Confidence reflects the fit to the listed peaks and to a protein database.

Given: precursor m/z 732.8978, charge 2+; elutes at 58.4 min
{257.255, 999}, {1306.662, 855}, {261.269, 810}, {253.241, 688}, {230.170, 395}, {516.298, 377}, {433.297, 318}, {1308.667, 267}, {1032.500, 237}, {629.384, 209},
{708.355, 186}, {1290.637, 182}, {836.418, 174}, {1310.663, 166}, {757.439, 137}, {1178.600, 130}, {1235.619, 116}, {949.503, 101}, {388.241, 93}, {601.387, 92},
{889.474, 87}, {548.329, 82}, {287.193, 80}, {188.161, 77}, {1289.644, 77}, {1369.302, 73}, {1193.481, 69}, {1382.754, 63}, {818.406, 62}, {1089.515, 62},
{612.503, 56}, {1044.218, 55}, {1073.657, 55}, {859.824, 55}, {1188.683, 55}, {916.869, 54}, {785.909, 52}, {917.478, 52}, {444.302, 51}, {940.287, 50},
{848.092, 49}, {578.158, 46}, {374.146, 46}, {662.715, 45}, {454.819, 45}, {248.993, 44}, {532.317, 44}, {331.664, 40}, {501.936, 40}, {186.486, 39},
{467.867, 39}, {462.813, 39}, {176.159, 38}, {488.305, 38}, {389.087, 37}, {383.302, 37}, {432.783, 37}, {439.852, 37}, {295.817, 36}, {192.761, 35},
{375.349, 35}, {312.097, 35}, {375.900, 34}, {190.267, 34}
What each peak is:
  433.297 y2
  548.329 y3
  708.355 y4
  836.418 y5
  949.503 y6
  1178.600 y8
  287.193 b1
  388.241 b2
  516.298 b3
  629.384 b4
  757.439 b5
  917.478 b6
  1032.500 b7
  1089.515 b8
  818.406 y5-H2O
  488.305 a3
  601.387 a4
  889.474 a6
  230.170 whole tag
Ranking:
1. [+229.1629]-GTQIQC[+57.0215]DGK[+229.1629] (99%)
Chemical formula: C55[13C]8H107N15[15N]2O20S
Calculated monoisotopic mass: 1463.7808 Da
Bonds covered: 8 of 8
Protein match: Agrin (MGAL_10B025405, A0A8B6BVN2)
Location: 848-856
Precursor neutral mass: 1463.781 Da
Stretches of unproven order: none

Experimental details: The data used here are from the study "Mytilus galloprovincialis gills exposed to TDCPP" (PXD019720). Biological source: Mytilus galloprovincialis. The sample: run type: fraction series; material: gills; mixed conditions: control, solvent control (acetone) and TDCPP 10 µg/L at 7 and 28 days; extract: high pH reversed-phase peptide fraction; fraction: fraction 4. Proteins were proteolysed with trypsin. Data were collected on LTQ Orbitrap Elite.